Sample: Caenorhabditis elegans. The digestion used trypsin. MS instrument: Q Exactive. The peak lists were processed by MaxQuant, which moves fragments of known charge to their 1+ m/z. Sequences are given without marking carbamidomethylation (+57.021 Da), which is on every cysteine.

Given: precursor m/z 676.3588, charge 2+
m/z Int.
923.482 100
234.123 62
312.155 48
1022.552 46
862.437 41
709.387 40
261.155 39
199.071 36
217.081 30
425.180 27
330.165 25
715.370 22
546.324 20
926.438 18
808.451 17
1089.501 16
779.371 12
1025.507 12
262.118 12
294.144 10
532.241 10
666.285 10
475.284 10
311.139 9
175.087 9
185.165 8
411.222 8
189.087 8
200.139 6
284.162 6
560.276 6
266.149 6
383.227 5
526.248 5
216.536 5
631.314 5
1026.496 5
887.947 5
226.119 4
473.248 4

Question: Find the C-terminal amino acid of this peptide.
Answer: Lysine, written K.

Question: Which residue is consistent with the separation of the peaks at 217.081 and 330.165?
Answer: Spacing 113.084 -> leucine or isoleucine (L/I), residue mass 113.084.

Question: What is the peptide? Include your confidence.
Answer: ESIVDVYATINK [near certain, 99%]

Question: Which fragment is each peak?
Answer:
y2 +NK 261.155
y4 +TI 475.284
y5 +A 546.324
y6 +Y 709.387
y7 +V 808.451
y8 +D 923.482
y9 +V 1022.552
b2 +ES 217.081
b3 +I 330.165
b2-H2O 199.071
b3-H2O 312.155
b4-H2O 411.222
b5-H2O 526.248
a2 189.087

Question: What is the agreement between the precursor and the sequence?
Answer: The expected m/z is 676.3588, making the error 0.0 ppm.

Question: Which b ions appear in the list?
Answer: b2 and b3.

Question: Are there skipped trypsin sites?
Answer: No missed sites.

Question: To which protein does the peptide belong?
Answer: Aspartate--tRNA ligase, cytoplasmic (dars-1, Q03577), residues 135 to 146.